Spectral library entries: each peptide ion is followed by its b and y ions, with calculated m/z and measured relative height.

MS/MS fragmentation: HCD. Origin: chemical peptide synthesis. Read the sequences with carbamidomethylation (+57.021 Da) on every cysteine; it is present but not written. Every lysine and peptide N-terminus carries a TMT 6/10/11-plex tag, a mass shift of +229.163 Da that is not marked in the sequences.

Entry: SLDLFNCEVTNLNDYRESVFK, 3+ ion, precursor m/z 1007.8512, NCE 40
317.202:27 = b(1)
376.276:22 = y(1)
430.286:13 = b(2)
497.798:3 = y(6)^2
523.344:21 = y(2)
545.313:100 = b(3)
579.329:40 = y(7)^2
622.413:6 = y(3)
636.843:1 = y(8)^2
658.397:35 = b(4)
709.445:12 = y(4)
750.406:1 = y(10)^2
805.466:22 = b(5)
807.428:3 = y(11)^2
838.487:11 = y(5)
857.952:3 = y(12)^2
907.486:3 = y(13)^2
919.509:16 = b(6)
994.588:1 = y(6)
1052.023:3 = y(15)^2
1079.539:6 = b(7)
1109.044:3 = y(16)^2
1157.652:17 = y(7)
1182.578:3 = y(17)^2
1208.582:14 = b(8)
1239.120:3 = y(18)^2
1272.679:2 = y(8)
1307.650:5 = b(9)
1386.721:3 = y(9)
1408.698:3 = b(10)
1499.806:2 = y(10)
1522.741:2 = b(11)
1613.849:3 = y(11)
1714.896:5 = y(12)
1813.965:2 = y(13)
1864.895:1 = b(14)
1943.007:1 = y(14)

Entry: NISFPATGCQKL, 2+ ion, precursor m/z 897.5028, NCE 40
344.213:100 = b(1)
457.297:45 = b(2)
489.360:18 = y(2)
544.329:66 = b(3)
617.418:7 = y(3)
691.398:24 = b(4)
777.449:7 = y(4)
788.450:3 = b(5)
834.471:16 = y(5)
859.488:4 = b(6)
935.518:14 = y(6)
960.535:3 = b(7)
1006.555:8 = y(7)
1103.608:30 = y(8)
1250.677:4 = y(9)
1337.708:6 = y(10)

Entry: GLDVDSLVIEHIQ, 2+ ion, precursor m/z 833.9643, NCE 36
147.076:2 = y(1)
260.160:3 = y(2)
287.192:5 = b(1)
397.219:18 = y(3)
400.276:6 = b(2)
515.303:38 = b(3)
526.262:3 = y(4)
614.371:9 = b(4)
639.346:2 = y(5)
704.388:35 = b(11)^2
729.398:42 = b(5)
760.930:9 = b(12)^2
816.430:55 = b(6)
929.514:92 = b(7)
1028.583:100 = b(8)
1141.667:32 = b(9)
1270.709:69 = b(10)

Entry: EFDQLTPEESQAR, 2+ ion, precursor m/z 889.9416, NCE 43
175.119:43 = y(1)
246.156:10 = y(2)
359.213:63 = b(1)
374.215:5 = y(3)
461.247:40 = y(4)
506.281:15 = b(2)
590.289:23 = y(5)
621.308:100 = b(3)
719.332:2 = y(6)
749.367:57 = b(4)
816.385:23 = y(7)
862.451:21 = b(5)
917.432:8 = y(8)
963.498:10 = b(6)
1030.516:6 = y(9)
1158.575:19 = y(10)
1189.594:2 = b(8)
1273.602:3 = y(11)
1420.670:4 = y(12)

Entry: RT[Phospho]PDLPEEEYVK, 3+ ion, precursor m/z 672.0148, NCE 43
193.639:19 = b(1)^2
284.146:49 = b(2)^2
376.276:100 = y(1)
386.271:11 = b(1)
390.186:75 = b(4)^2
446.728:5 = b(5)^2
475.344:47 = y(2)
495.255:1 = b(6)^2
559.776:1 = b(7)^2
561.798:2 = y(7)^2
638.407:24 = y(3)
767.450:12 = y(4)
779.365:4 = b(4)
896.493:7 = y(5)
1025.535:5 = y(6)
1122.588:8 = y(7)
1235.672:2 = y(8)

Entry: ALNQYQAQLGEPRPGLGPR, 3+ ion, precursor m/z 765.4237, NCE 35
175.119:20 = y(1)
272.172:6 = y(2)
301.207:48 = b(1)
329.193:12 = y(3)
414.291:33 = b(2)
425.256:100 = y(8)^2
528.334:40 = b(3)
574.830:5 = y(11)^2
596.352:59 = y(6)
638.860:8 = y(12)^2
656.393:96 = b(4)
674.378:7 = y(13)^2
738.408:9 = y(14)^2
819.456:45 = b(5)
819.939:12 = y(15)^2
849.505:30 = y(8)
849.960:6 = b(13)^2
883.968:7 = y(16)^2
940.990:13 = y(17)^2
947.515:30 = b(6)
997.532:17 = y(18)^2
1012.050:4 = b(17)^2
1018.552:77 = b(7)
1035.569:9 = y(10)
1060.576:16 = b(18)^2
1146.610:18 = b(8)
1148.653:4 = y(11)
1259.695:16 = b(9)
1445.759:14 = b(11)